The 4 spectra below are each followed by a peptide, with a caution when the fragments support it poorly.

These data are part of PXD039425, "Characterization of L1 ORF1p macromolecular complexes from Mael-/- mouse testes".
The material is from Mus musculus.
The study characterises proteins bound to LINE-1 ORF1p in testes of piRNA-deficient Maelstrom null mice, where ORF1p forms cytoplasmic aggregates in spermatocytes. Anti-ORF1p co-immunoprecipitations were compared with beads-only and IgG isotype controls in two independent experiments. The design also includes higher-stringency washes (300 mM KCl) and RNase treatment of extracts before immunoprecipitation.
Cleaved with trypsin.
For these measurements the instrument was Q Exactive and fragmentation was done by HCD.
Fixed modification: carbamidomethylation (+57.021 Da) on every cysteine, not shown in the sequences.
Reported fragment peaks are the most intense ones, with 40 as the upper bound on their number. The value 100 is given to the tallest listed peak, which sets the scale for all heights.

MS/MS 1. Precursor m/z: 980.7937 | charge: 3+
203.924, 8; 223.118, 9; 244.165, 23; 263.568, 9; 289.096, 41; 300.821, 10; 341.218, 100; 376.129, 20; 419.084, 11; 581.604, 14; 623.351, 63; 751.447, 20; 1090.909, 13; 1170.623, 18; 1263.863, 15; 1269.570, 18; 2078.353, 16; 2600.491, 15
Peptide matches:
1) ASESVDNYDINFMNWFQQKPGQPPK: 60%
Peaks accounted for: 244.165 is y2 | 341.218 is y3 | 623.351 is y6 | 751.447 is y7

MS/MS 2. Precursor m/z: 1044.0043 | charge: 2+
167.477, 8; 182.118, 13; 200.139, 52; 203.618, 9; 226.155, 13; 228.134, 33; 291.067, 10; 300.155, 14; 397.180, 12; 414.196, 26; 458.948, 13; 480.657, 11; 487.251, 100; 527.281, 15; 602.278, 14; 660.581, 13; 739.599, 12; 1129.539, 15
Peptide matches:
1) NIADLMTQAGVEELDPENK: 90%
Peaks accounted for: 200.139 is a2 | 228.134 is b2 | 300.155 is int. IAD | 414.196 is b4 | 487.251 is y4 | 527.281 is b5 | 602.278 is y5 | 1129.539 is y10

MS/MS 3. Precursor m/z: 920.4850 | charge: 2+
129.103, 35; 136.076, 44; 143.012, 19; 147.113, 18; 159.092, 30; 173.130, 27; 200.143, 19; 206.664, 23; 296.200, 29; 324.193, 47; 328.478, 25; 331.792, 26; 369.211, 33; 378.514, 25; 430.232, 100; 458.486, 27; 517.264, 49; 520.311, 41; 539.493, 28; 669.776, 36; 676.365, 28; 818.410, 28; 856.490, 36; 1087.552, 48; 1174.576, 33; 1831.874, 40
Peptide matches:
1) (pyro)-QIVLTQSPALMSASPGEK: 85%
Peaks accounted for: 129.103 is y1-18 | 147.113 is y1 | 296.200 is a3 | 324.193 is b3 | 430.232 is y4 | 517.264 is y5 | 520.311 is b5-18 | 1087.552 is y11 | 1174.576 is y12

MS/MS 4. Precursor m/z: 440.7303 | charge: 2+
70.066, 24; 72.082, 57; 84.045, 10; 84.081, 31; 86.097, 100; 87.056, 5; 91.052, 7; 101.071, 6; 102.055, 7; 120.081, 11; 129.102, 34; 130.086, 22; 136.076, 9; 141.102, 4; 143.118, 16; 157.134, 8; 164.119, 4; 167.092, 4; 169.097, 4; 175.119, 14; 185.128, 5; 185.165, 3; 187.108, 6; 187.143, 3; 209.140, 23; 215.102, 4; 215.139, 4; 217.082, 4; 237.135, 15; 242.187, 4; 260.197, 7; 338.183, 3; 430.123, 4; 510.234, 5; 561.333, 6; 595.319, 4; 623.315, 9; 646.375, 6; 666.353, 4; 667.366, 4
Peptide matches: none found